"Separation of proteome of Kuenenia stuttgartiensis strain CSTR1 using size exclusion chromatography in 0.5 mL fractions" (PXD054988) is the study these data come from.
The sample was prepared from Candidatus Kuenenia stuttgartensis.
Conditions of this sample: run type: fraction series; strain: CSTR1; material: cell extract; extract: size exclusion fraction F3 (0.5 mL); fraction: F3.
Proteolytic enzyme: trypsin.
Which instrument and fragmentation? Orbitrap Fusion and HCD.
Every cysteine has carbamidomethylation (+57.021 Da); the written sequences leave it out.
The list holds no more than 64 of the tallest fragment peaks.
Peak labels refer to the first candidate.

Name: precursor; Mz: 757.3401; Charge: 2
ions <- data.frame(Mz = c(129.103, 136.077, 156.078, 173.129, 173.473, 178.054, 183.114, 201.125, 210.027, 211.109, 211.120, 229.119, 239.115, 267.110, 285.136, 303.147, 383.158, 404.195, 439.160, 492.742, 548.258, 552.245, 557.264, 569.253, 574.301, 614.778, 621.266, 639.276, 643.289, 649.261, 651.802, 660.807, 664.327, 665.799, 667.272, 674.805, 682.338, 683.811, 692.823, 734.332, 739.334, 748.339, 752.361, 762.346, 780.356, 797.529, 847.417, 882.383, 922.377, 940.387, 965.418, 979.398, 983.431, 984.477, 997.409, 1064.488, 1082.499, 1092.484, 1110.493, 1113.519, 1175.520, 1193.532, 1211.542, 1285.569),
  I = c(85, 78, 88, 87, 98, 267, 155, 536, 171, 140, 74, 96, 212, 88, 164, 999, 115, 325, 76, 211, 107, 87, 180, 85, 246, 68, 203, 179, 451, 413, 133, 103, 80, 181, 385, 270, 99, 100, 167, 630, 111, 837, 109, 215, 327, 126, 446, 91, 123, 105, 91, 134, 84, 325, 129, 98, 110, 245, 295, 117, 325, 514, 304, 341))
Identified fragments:
201.125 → a2
211.109 → b2-H2O
211.120 → internal-TH-CO
229.119 → b2
239.115 → internal-TH
267.110 → internal-EH
285.136 → y2-H2O
303.147 → y2
383.158 → b4-H2O
404.195 → y3
439.160 → internal-GDEH
492.742 → y8²⁺
548.258 → y9-H2O²⁺
557.264 → y9²⁺
574.301 → y5
614.778 → y10²⁺
639.276 → a6
643.289 → y11²⁺
649.261 → b6-H2O
665.799 → b12-H2O²⁺
667.272 → b6
674.805 → b12²⁺
683.811 → y12-H2O²⁺
692.823 → y12²⁺
734.332 → y6
748.339 → parent-H2O²⁺
752.361 → a7
762.346 → b7-H2O
780.356 → b7
847.417 → y7
922.377 → b8-H2O
940.387 → b8
979.398 → b9-H2O
984.477 → y8
997.409 → b9
1082.499 → a10
1092.484 → b10-H2O
1110.493 → b10
1113.519 → y9
1193.532 → b11-H2O
1211.542 → b11
1285.569 → y11
Proposed peptides:
  EVGDEHICGLTHF - almost certain, 99%
Modifications: only the fixed ones; Elemental formula: C65H96N18O22S; Bonds covered: 12 of 12; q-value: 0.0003; Termini: one end was not made by the enzyme; Order taken from the database: none